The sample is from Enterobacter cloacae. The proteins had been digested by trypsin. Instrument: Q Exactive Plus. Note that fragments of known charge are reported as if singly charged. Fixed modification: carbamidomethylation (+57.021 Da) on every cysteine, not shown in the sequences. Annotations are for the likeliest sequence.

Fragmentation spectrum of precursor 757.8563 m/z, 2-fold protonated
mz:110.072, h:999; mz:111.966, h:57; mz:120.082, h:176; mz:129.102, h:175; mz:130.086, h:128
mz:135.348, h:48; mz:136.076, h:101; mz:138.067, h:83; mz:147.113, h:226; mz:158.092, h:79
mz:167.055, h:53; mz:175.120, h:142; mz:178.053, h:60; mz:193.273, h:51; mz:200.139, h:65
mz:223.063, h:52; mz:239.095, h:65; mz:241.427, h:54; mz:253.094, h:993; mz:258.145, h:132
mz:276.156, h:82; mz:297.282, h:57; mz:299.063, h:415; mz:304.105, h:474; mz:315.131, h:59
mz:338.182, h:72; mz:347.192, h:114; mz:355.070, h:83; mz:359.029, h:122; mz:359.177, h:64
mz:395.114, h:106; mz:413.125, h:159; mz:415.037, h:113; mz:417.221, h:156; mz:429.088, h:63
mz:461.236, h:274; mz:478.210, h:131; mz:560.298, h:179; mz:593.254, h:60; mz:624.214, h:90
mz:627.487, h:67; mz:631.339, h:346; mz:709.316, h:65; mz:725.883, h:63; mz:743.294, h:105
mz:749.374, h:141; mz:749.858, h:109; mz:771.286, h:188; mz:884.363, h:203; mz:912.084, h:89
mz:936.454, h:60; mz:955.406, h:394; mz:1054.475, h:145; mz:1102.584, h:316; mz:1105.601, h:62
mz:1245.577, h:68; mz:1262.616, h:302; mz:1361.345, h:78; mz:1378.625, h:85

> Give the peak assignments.
147.113 = y1 +K; 276.156 = y2 +E; 347.192 = y3 +A; 461.236 = y4 +N; 560.298 = y5 +V; 631.339 = y6 +A; 1102.584 = y10; 1262.616 = y11 +C; 253.094 = b2 +HD; 413.125 = b3 +C; 624.214 = b5 +PN; 771.286 = b6 +F; 884.363 = b7 +I; 955.406 = b8 +A; 478.210 = b8^2; 1054.475 = b9 +V; 129.102 = y1-H2O; 130.086 = y1-NH3; 258.145 = y2-H2O; 1245.577 = y11-NH3; 395.114 = b3-H2O; 743.294 = a6; 315.131 = int(NAE); 110.072 = immonium H; 120.082 = immonium F

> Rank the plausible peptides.
HDCPNFIAVNAEK (prob. 99%)

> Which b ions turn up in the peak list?
b2, b3, b5, b6, b7, b8 and b9.

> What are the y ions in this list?
y1, y2, y3, y4, y5, y6, y10 and y11.